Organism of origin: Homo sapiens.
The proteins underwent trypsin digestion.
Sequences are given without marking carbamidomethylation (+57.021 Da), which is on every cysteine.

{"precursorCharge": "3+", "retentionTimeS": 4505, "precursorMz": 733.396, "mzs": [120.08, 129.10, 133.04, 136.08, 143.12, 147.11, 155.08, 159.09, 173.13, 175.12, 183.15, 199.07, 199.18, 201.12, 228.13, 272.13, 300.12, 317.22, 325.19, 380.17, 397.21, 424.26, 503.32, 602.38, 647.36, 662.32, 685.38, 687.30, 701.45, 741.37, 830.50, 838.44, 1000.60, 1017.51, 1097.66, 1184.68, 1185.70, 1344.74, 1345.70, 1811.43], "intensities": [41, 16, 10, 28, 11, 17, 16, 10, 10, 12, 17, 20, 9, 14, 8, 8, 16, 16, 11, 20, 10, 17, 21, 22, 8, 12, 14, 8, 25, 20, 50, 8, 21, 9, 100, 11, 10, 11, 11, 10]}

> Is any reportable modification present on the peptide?
Yes, namely deamidation on Q14.

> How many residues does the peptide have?
21 residues.

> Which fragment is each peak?
y1 +K (147.11); y3 +GI (317.22); y5 +SV (503.32); y6 +V (602.38); y7 +V (701.45); y8 +Q(+0.98) (830.50); y10 +GI (1000.60); y11 +P (1097.66); y12 +S (1184.68); y13 +C (1344.74); b7 (741.37); y1-H2O (129.10); b2-H2O (199.07); b3-H2O (300.12); PG internal (155.08); LN internal (228.13); PLN internal (325.19); PGIQ(+0.98) internal (397.21); PLNV internal (424.26); imm. C(cam) (133.04)

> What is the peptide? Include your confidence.
DTTPLNVLCSPGIQ(+0.98)VVSVGIK
Posterior probability: 99%